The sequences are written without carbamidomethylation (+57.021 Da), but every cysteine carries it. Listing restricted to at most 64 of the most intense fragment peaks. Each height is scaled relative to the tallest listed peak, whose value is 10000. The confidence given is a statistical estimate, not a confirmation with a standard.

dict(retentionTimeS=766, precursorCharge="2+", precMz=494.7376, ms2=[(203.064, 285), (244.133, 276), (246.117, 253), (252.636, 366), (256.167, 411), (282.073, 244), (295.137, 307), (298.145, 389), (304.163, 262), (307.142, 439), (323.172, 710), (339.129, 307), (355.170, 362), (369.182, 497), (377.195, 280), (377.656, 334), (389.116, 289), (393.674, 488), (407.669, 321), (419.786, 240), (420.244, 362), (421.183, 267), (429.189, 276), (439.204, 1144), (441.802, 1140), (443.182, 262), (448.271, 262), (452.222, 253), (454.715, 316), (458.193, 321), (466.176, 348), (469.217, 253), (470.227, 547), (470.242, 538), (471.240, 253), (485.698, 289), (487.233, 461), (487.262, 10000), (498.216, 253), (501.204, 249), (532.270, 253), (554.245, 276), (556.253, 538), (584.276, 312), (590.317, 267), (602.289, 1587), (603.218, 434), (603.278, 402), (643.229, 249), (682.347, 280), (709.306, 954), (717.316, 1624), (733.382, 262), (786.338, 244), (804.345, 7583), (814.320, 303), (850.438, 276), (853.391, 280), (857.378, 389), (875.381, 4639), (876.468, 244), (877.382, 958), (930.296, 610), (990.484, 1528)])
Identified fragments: 487.262 y4, 244.133 y4++, 602.289 y5 +D, 717.316 y6 +D, 804.345 y7 +S, 875.381 y8 +A, 584.276 y5-H2O, 786.338 y7-H2O, 393.674 y7-H2O++, 857.378 y8-H2O, 429.189 y8-H2O++, 369.182 b4-H2O, 203.064 SD internal
Proposed peptides:
* LASDDPSQR (99%)
Molecular formula: C39H65N13O17 | Calculated mass: 987.4621 Da | Bond coverage: 5 of 8 | Taxon: Caulobacter vibrioides | Observed mass: 987.461 Da | Residues the ladder does not order: P6-R9

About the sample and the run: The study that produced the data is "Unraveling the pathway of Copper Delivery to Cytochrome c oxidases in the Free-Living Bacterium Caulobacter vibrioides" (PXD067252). The analysed material came from Caulobacter vibrioides NA1000. Conditions of this sample: strain: NA1000; material: whole cells. Digestion: trypsin. Tandem mass spectra were obtained on timsTOF Pro.